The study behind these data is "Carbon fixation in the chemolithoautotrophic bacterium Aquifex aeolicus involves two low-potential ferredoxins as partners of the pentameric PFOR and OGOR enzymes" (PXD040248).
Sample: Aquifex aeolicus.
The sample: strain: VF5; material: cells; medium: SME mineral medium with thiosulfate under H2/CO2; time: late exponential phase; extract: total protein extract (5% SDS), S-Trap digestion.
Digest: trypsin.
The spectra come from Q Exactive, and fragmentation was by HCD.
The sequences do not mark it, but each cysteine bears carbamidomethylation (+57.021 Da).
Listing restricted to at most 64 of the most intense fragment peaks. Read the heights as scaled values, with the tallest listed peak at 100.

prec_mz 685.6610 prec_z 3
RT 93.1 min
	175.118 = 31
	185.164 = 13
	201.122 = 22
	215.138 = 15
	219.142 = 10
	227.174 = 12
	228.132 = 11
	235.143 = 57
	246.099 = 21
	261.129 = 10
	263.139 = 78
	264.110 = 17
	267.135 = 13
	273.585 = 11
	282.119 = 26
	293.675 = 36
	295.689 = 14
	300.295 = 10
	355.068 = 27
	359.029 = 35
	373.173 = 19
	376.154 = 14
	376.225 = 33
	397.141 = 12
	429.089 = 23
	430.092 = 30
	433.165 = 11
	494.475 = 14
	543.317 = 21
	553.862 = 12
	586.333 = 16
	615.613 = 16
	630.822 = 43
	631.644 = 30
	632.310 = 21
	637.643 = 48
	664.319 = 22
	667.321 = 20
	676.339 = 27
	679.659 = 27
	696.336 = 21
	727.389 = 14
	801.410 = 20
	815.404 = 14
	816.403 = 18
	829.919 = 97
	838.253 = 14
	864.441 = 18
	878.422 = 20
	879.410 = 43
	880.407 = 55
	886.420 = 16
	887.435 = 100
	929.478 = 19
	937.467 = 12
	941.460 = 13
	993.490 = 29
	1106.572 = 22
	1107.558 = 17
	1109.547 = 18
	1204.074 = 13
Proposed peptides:
* GSHN[Deamidated]GPLMPVSFEDARPSR (prob. 0.85)
* none of these (prob. 0.15)
Modifications: deamidation on N4
Mass error: -1.4 ppm
Share of listed intensity explained: 34%
Cleavages seen: 8 of 18
Source protein: Fructose-1,6-bisphosphate aldolase/phosphatase (fbp, O67659)
Protein positions: 266-284
Protein's organism: Aquifex aeolicus
Neutral mass: 2053.961 Da
What each peak is: y16++ = 887.435, y15++ = 829.919, y17+++ = 637.643, y11++ = 630.822, y5++ = 293.675, y1+ = 175.118, parent-H2O+++ = 679.659, b3+ = 282.119, y12++ = 696.336, y16-H2O++ = 878.422, y14++ = 801.410, b3-H2O+ = 264.110, y5+ = 586.333, b4+ = 397.141